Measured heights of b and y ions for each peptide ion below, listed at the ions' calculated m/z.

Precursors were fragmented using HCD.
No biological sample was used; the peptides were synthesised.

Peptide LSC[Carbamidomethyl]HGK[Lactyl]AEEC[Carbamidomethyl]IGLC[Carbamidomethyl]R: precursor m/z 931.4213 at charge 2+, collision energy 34
(175.119,100) y1
(201.123,28) b2
(505.255,12) y4
(555.234,70) b5

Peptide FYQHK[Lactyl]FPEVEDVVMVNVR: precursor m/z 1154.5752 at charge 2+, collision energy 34
(175.119,21) y1
(311.139,4) b2
(388.230,5) y3
(439.198,6) b3
(576.257,18) b4
(618.339,7) y5
(776.373,26) b5
(816.476,20) y7
(923.441,18) b6
(931.503,5) y8
(935.480,4) y15^2
(1060.546,6) y9
(1159.614,7) y10
(1288.657,6) y11
(1385.709,100) y12
(1532.778,48) y13
(1732.894,23) y14
(1869.953,5) y15

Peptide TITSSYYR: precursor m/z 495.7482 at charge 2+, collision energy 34
(175.119,10) y1
(215.139,14) b2
(316.187,2) b3
(338.182,3) y2
(445.224,1) y7^2
(501.246,3) y3
(588.278,9) y4
(675.310,20) y5
(776.357,100) y6
(889.441,2) y7

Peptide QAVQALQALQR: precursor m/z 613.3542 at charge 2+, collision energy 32
(175.119,93) y1
(200.103,50) b2
(299.171,66) b3
(303.178,25) y2
(416.262,14) y3
(427.230,8) b4
(464.272,4) y8^2
(487.299,56) y4
(498.267,3) b5
(615.357,63) y5
(728.441,70) y6
(739.410,4) b7
(799.478,95) y7
(927.537,100) y8
(1026.605,62) y9
(1097.643,8) y10

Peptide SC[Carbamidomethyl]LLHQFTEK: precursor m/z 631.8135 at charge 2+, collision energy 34
(147.113,40) y1
(248.070,100) b2
(276.155,16) y2
(361.154,56) b3
(370.181,2) b6^2
(377.203,20) y3
(395.198,12) y6^2
(451.740,6) y7^2
(474.238,7) b4
(508.282,6) y8^2
(524.271,30) y4
(611.297,17) b5
(652.330,32) y5
(739.356,21) b6
(789.389,82) y6
(886.424,14) b7
(902.473,46) y7
(987.472,6) b8
(1015.557,35) y8
(1116.514,7) b9

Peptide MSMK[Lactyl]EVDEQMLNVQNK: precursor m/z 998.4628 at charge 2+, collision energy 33
(147.113,100) y1
(261.156,80) y2
(550.236,50) b4
(602.326,100) y5
(715.410,71) y6
(846.450,82) y7
(1218.578,91) y10
(1317.647,83) y11
(1446.689,72) y12

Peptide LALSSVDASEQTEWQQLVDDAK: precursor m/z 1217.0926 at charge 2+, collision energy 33
(147.113,29) y1
(185.128,78) b2
(218.150,42) y2
(333.177,28) y3
(448.204,100) y4
(547.272,45) y5
(660.356,60) y6
(788.415,35) y7
(1102.553,69) y9
(1332.643,45) y11

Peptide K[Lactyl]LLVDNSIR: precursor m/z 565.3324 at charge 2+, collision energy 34
(175.119,18) y1
(288.203,4) y2
(314.207,21) b2
(375.235,1) y3
(427.292,15) b3
(489.278,21) y4
(604.305,22) y5
(703.373,39) y6
(816.457,100) y7
(929.541,22) y8

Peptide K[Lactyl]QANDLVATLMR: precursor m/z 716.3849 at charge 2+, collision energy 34
(175.119,17) y1
(306.159,5) y2
(329.182,33) b2
(400.219,13) b3
(419.243,5) y3
(514.262,4) b4
(520.291,10) y4
(591.328,28) y5
(629.289,4) b5
(690.397,23) y6
(742.373,1) b6
(803.481,26) y7
(841.441,3) b7
(918.508,20) y8
(1032.551,33) y9
(1103.588,100) y10
(1231.646,15) y11

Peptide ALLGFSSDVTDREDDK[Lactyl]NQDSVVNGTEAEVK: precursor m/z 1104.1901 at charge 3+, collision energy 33
(147.113,31) y1
(185.128,100) b2
(246.181,53) y2
(288.155,11) y5^2
(355.234,28) b4
(375.224,25) y3
(446.261,37) y4
(575.304,19) y5
(733.373,28) y7
(745.360,20) y14^2
(847.416,70) y8
(946.484,54) y9
(1045.552,13) y10
(1132.584,53) y11
(1247.611,24) y12
(1361.618,12) y24^2
(1405.134,24) y25^2
(1507.179,19) y27^2
(1621.734,13) b15
(1689.829,13) y15

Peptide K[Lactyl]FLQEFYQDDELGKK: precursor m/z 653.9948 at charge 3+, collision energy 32
(138.108,1) y2^2
(147.113,100) y1
(275.208,8) y2
(287.682,2) y5^2
(332.229,48) y3
(348.192,65) b2
(402.709,4) y7^2
(445.313,31) y4
(461.276,35) b3
(466.738,11) y8^2
(548.269,62) y9^2
(574.356,24) y5
(589.334,17) b4
(621.804,13) y10^2
(689.383,33) y6
(718.377,42) b5
(750.354,7) y12^2
(804.410,79) y7
(806.896,26) y13^2
(843.388,12) b13^2
(865.445,24) b6
(880.430,14) y14^2
(932.468,70) y8
(1095.532,61) y9
(1242.600,11) y10
(1371.643,7) y11
(1499.701,3) y12

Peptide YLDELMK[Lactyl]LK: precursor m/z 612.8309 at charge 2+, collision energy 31
(147.113,13) y1
(260.197,12) y2
(277.155,26) b2
(352.722,1) y5^2
(392.182,15) b3
(460.313,29) y3
(474.757,1) y7^2
(521.224,4) b4
(531.299,2) y8^2
(539.778,1) b8^2
(591.353,25) y4
(634.308,2) b5
(704.438,23) y5
(833.480,28) y6
(948.507,100) y7
(965.465,1) b7
(1061.591,21) y8

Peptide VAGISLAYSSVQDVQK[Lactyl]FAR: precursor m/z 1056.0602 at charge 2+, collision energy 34
(171.113,21) b2
(175.119,31) y1
(228.134,42) b3
(246.156,10) y2
(341.218,8) b4
(393.224,16) y3
(428.250,15) b5
(541.334,5) b6
(593.341,16) y4
(612.372,6) b7
(721.399,20) y5
(820.468,50) y6
(935.495,25) y7
(1063.553,49) y8
(1162.621,28) y9
(1249.654,52) y10
(1336.686,100) y11
(1499.749,93) y12
(1570.786,70) y13
(1683.870,15) y14
(1770.902,29) y15

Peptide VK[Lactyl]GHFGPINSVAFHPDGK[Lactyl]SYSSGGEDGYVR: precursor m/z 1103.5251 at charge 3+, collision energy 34
(175.119,23) y1
(274.187,3) y2
(300.192,15) b2
(357.213,14) b3
(454.753,2) b8^2
(494.272,100) y4
(555.291,11) b10^2
(609.299,9) y5
(640.343,2) b12^2
(641.341,15) b5
(698.362,9) b6
(738.342,3) y6
(795.363,4) y7
(852.385,8) y8
(873.384,11) y16^2
(888.447,3) b16^2
(908.499,7) b8
(939.417,13) y9
(941.914,3) y17^2
(1022.542,6) b9
(1026.449,21) y10
(1050.967,2) y19^2
(1109.574,7) b10
(1189.512,13) y11
(1276.544,24) y12
(1279.679,10) b12
(1306.107,4) y24^2
(1334.617,9) y25^2
(1408.151,4) y26^2
(1426.748,14) b13
(1476.660,4) y13
(1476.681,4) y27^2
(1533.682,30) y14
(1648.708,9) y15
(1745.761,63) y16
(1882.820,6) y17